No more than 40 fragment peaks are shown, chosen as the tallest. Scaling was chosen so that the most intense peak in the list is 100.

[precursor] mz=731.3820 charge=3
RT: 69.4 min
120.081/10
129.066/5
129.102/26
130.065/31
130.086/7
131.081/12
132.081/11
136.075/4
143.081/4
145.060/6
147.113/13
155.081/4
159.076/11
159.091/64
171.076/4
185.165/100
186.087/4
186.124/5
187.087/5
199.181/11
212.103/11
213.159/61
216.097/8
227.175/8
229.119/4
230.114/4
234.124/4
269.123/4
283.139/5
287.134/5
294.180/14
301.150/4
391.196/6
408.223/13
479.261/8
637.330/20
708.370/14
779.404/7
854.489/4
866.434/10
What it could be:
1) VLLDGKEVWSGAASAAGTANFK - 0.90
Molecular formula: C98H154N26O31; Theoretical neutral mass: 2191.1273 Da; Matched intensity: 88%; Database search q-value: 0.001; Measured neutral mass: 2191.124 Da; Order taken from the database: V1-L2, L3-V8, W9-A13, G17-T18
Peak identities:
m/z 120.08: imm(F)
m/z 129.07: internal GA
m/z 129.10: y1-18
m/z 130.09: y1-17
m/z 131.08: internal AS-28
m/z 143.08: internal AA
m/z 145.06: internal SG
m/z 147.11: y1
m/z 159.08: internal AS
m/z 159.09: imm(W)
m/z 185.17: a2
m/z 186.09: internal AN
m/z 186.12: internal GK
m/z 199.18: internal LL-28
m/z 212.10: internal AAS-18
m/z 213.16: b2
m/z 216.10: internal SGA
m/z 227.18: internal LL
m/z 229.12: internal LD
m/z 230.11: internal AAS
m/z 269.12: internal TAN-18
m/z 287.13: internal TAN
m/z 294.18: y2
m/z 301.15: internal DGK
m/z 391.20: y3-17
m/z 408.22: y3
m/z 479.26: y4
m/z 637.33: y6
m/z 708.37: y7
m/z 779.40: y8
m/z 854.49: b8
m/z 866.43: y9

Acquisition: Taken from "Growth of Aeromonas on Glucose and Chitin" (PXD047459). Organisms in this study: Aeromonas bestiarum and Aeromonas rivuli. The sample was digested using trypsin. MS/MS on Q Exactive HF, fragmentation by HCD.